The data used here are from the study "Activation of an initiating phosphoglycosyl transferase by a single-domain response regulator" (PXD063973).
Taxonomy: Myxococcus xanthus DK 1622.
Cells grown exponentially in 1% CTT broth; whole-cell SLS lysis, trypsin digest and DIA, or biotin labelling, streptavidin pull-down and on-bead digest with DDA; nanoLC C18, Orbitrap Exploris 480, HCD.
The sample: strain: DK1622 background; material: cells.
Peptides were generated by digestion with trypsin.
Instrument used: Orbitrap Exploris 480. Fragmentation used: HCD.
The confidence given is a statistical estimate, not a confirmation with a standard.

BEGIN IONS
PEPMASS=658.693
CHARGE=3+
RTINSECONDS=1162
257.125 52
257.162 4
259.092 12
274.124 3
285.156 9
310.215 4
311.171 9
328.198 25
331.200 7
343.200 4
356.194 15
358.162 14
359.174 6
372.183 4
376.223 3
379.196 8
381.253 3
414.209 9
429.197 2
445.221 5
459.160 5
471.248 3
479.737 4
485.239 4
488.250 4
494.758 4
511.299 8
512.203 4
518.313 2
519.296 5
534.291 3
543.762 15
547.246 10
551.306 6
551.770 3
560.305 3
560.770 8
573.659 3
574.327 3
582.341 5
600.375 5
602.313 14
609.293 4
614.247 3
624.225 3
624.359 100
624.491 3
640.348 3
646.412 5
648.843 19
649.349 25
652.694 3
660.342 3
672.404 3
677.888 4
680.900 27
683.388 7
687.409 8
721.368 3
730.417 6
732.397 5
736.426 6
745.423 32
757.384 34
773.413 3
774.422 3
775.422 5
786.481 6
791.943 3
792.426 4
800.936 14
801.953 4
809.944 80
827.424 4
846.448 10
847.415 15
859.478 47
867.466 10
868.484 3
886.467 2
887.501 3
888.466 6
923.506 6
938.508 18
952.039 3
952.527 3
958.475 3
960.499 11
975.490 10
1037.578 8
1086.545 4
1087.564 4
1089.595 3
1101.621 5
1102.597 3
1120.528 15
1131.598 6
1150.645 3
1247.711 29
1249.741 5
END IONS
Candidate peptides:
* AGGAVEEIPLVAHKPESAAK	0.99
Modifications: none
Monoisotopic mass: 1973.0582 Da
Explained intensity: 57%
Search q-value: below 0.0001
Protein: Large ribosomal subunit protein uL15 (rplO, Q1D756)
Location: 141-160
Neutral mass: 1973.057 Da
Fragment matches: 257.125 (b4) | 259.092 (int(EE)) | 285.156 (int(GGAV)) | 310.215 (int(PLV)) | 328.198 (a5) | 356.194 (b5) | 358.162 (int(VEE)) | 376.223 (y4) | 381.253 (int(PLVA)) | 429.197 (int(AVEE)) | 471.248 (int(VEEI)) | 485.239 (b6) | 519.296 (y10^2) | 602.313 (y6) | 624.359 (y12^2) | 652.694 (parent-H2O^3) | 677.888 (b14-H2O^2) | 680.900 (y13^2) | 730.417 (y7) | 736.426 (y14-H2O^2) | 745.423 (y14^2) | 800.936 (y15-H2O^2) | 809.944 (y15^2) | 859.478 (y16^2) | 867.466 (y8) | 923.506 (y18^2) | 938.508 (y9) | 1037.578 (y10) | 1089.595 (b12-H2O) | 1150.645 (y11) | 1247.711 (y12)